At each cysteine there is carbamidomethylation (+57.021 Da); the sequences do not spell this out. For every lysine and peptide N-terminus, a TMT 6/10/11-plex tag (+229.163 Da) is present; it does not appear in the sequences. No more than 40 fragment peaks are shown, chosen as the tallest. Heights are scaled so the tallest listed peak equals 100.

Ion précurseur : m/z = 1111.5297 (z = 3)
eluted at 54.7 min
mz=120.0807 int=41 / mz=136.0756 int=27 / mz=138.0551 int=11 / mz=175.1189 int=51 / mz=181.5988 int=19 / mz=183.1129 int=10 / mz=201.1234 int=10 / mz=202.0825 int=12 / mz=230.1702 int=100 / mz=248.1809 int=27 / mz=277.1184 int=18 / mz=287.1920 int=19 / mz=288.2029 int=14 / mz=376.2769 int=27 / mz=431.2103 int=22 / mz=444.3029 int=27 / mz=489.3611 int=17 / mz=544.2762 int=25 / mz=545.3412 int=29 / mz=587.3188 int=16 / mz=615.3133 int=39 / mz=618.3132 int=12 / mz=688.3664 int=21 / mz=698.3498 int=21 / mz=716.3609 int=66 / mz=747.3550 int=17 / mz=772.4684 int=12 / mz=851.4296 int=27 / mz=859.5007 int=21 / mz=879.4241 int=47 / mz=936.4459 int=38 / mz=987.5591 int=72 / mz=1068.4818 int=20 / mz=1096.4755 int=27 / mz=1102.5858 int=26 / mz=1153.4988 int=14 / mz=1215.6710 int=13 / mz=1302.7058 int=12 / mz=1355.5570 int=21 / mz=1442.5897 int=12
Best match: GPCATYGCGSDSVFEVNSLDGASNIGSIIR, 99%
Modifications: only the fixed ones | Chemical formula: C137[13C]4H223N38[15N]O50S2 | Calculated monoisotopic mass: 3331.5652 Da | Intensity explained: 83% | Cleavages seen: 19 of 29 | Species: Rattus norvegicus | Precursor neutral mass: 3331.567 Da | Order taken from the database: P2-C3, S10-D11, V13-N17, G21-A22, N24-I25, G26-I28
Fragment annotation:
mz,ion
175.12,y1
288.20,y2
545.34,y5
772.47,y7
859.50,y8
987.56,y10
1102.59,y11
1215.67,y12
1302.71,y13
287.19,b1
544.28,b3
615.31,b4
716.36,b5
879.42,b6
936.45,b7
1096.48,b8
1153.50,b9
1355.56,b11
1442.59,b12
698.35,b5-H2O
587.32,a4
688.37,a5
851.43,a6
1068.48,a8
183.11,int SL-H2O
201.12,int SL
202.08,int NS
277.12,int FE
120.08,immonium F
136.08,immonium Y
230.17,cleaved tag

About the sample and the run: Taxon: Rattus norvegicus. Sample details: material: whole brain. Enzyme used for proteolysis: trypsin. Which instrument and fragmentation? Orbitrap Fusion and HCD.